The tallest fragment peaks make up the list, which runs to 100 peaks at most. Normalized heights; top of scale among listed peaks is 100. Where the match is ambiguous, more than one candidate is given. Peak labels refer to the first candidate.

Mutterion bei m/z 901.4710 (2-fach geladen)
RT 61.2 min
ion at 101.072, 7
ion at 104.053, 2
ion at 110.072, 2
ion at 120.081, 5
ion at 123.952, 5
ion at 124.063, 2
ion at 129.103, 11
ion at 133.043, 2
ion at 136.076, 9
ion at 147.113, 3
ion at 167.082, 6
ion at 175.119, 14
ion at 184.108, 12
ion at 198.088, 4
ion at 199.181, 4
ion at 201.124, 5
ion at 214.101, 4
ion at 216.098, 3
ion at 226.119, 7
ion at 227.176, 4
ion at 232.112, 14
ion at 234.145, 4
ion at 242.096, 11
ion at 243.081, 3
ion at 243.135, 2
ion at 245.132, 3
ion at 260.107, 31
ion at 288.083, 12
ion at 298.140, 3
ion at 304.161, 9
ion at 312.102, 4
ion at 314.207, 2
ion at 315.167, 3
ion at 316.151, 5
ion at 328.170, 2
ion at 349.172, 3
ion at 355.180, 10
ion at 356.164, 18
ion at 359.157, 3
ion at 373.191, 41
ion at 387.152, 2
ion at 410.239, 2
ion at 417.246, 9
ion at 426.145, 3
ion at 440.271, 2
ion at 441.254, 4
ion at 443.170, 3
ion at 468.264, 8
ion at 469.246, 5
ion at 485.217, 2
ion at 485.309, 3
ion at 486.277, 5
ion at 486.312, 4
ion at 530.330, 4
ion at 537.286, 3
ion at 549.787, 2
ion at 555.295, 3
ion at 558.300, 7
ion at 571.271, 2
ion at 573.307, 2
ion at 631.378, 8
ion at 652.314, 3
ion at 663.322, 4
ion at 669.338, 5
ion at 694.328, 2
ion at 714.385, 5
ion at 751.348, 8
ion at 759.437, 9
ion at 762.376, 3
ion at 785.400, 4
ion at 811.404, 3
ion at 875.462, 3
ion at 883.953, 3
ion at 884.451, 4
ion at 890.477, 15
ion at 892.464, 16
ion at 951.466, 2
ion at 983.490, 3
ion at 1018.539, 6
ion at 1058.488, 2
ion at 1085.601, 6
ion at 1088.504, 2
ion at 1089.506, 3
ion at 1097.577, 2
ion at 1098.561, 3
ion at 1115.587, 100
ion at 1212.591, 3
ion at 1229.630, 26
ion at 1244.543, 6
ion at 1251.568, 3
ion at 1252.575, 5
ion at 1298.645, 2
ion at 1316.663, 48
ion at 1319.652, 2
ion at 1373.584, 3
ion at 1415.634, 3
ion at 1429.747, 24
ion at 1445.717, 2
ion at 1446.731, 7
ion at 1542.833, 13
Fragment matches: 175.119 -> y1, 417.246 -> y3, 530.330 -> y4, 631.378 -> y5, 759.437 -> y6, 890.477 -> y7, 1018.539 -> y8, 1115.587 -> y9, 558.300 -> y9^2, 1229.630 -> y10, 1316.663 -> y11, 1429.747 -> y12, 1542.833 -> y13, 260.107 -> b2, 373.191 -> b3, 486.277 -> b4, 573.307 -> b5, 1097.577 -> y9-H2O, 1098.561 -> y9-NH3, 549.787 -> y9-NH3^2, 1298.645 -> y11-H2O, 242.096 -> b2-H2O, 243.081 -> b2-NH3, 355.180 -> b3-H2O, 356.164 -> b3-NH3, 468.264 -> b4-H2O, 469.246 -> b4-NH3, 555.295 -> b5-H2O, 669.338 -> b6-H2O, 101.072 -> a1, 232.112 -> a2, 892.464 -> p-H2O^2, 199.181 -> internal LL-CO, 201.124 -> internal LS, 226.119 -> internal PQ, 227.176 -> internal LL, 243.135 -> internal VE[Methyl], 245.132 -> internal ML, 314.207 -> internal LLS, 315.167 -> internal LSN, 485.217 -> internal PQMQ, 104.053 -> imm. M
Peptide: QMLLSNPQMQTLVE[Methyl]R - 50%; something unlisted - 50%
Precursor neutral mass: 1800.927 Da

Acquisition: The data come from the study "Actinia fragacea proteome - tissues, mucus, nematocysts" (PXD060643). Sample origin: Actinia fragacea. The sample: extract: SDT buffer protein extract, trypsin digest. Proteins were proteolysed with trypsin. Acquired on Q Exactive HF with HCD.